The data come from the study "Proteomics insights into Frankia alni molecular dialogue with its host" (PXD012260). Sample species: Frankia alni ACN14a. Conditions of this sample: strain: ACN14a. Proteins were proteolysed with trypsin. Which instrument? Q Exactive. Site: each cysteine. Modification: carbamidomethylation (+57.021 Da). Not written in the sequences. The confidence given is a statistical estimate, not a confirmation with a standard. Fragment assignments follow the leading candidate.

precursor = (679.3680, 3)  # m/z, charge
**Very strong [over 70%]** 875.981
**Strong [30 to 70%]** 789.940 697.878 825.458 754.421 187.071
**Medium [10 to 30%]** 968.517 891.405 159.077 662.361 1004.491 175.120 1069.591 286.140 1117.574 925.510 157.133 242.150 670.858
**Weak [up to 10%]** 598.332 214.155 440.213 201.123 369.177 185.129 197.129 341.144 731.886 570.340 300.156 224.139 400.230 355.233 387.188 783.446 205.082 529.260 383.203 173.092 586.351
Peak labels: y1 175.12 | y4 400.23 | y6 570.34 | y10 968.52 | y12++ 598.33 | y13++ 662.36 | y14++ 697.88 | y15++ 754.42 | y16++ 789.94 | y17++ 825.46 | y18++ 875.98 | y19++ 925.51 | b2 187.07 | b3 286.14 | b4 387.19 | b6 529.26 | y4-NH3 383.20 | b4-H2O 369.18 | b5-H2O 440.21 | a2 159.08 | internal-AL-CO 157.13 | internal-TA 173.09 | internal-AL 185.13 | internal-VT 201.12 | internal-EVA 300.16
Top hit: DAVTAALAQARPATEVAPGAR - 99%
PTMs: none; Calculated mass: 2035.0811 Da; Precursor mass error: +0.5 ppm; Share of listed intensity explained: 79%; Protein's organism: Frankia alni; Residues the ladder does not order: D1-A2, A10-R11, P12-E15, V16-A17, P18-A20